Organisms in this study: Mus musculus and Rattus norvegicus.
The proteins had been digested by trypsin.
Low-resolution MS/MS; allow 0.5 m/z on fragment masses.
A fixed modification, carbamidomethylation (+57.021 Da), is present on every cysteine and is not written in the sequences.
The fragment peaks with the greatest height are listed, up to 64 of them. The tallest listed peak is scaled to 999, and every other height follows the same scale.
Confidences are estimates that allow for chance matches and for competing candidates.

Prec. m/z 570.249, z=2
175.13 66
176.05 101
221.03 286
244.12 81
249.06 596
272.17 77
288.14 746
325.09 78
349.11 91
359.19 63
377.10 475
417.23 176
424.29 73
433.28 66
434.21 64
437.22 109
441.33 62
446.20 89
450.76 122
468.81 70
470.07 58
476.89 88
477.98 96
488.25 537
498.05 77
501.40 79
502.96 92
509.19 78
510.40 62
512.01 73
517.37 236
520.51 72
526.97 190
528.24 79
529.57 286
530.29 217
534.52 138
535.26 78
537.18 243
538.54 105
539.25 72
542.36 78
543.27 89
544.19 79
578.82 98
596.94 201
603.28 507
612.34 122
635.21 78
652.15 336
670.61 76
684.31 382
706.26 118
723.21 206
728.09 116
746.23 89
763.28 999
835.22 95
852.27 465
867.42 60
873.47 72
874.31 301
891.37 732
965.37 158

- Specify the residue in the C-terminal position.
  Arginine, R.

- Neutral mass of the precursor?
  1138.483 Da, found by subtracting 1.00728 from the m/z and multiplying the difference by 2.

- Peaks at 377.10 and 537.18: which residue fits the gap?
  The spacing of 160.08 matches cysteine (C) with carbamidomethylation, whose residue mass is 160.03.

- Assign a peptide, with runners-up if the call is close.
  1. [-17.0265]-QHQCDAELR	near certain

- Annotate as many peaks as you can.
  175.13 is y1; 221.03 is a2; 249.06 is b2; 288.14 is y2; 349.11 is a3; 359.19 is b3-H2O; 377.10 is b3; 417.23 is y3; 446.20 is y7++; 488.25 is y4; 509.19 is a4; 537.18 is b4; 603.28 is y5; 635.21 is b5-NH3; 652.15 is b5; 706.26 is b6-NH3; 723.21 is b6; 763.28 is y6; 835.22 is b7-NH3; 852.27 is b7; 873.47 is y7-H2O; 874.31 is y7-NH3; 891.37 is y7; 965.37 is b8

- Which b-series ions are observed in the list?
  b2, b3, b4, b5, b6, b7 and b8.

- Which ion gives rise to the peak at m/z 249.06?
  mz=249.06; ion=b2; description=the first 2 residues (QH), charge 1+